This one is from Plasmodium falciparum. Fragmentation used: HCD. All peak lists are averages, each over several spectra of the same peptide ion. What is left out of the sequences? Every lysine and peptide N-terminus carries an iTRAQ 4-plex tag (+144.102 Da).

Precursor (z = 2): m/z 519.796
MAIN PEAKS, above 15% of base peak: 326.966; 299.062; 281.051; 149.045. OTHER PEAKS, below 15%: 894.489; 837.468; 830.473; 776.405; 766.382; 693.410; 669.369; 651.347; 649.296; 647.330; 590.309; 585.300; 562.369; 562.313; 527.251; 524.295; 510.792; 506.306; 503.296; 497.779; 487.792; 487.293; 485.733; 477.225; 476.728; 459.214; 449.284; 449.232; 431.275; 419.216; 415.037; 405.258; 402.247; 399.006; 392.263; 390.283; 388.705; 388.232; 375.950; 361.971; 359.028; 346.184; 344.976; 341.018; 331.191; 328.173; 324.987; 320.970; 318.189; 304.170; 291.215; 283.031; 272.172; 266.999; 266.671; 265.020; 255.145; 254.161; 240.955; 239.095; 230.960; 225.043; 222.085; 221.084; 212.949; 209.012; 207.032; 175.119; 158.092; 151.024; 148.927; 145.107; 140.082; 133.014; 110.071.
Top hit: GGSMLGTK
Conf.: 0.90
Alternatives: n/a
Modified residues: only the fixed ones
Calculated mass: 1037.5783 Da
Explained intensity: 15%
Bond coverage: 6 of 7
Residues whose order the peaks leave open: G2-S3
Annotated peaks:
| m/z | ion |
|---|---|
| 145.107 | tag ion |
| 291.215 | y_1 |
| 318.189 | a_3 |
| 328.173 | b_3-H2O |
| 346.184 | b_3 |
| 392.263 | y_2 |
| 431.275 | y_3-H2O |
| 449.232 | a_4 |
| 449.284 | y_3 |
| 459.214 | b_4-H2O |
| 477.225 | b_4 |
| 510.792 | parent-H2O^2 |
| 562.313 | a_5 |
| 562.369 | y_4 |
| 590.309 | b_5 |
| 647.330 | b_6 |
| 693.410 | y_5 |
| 837.468 | y_7 |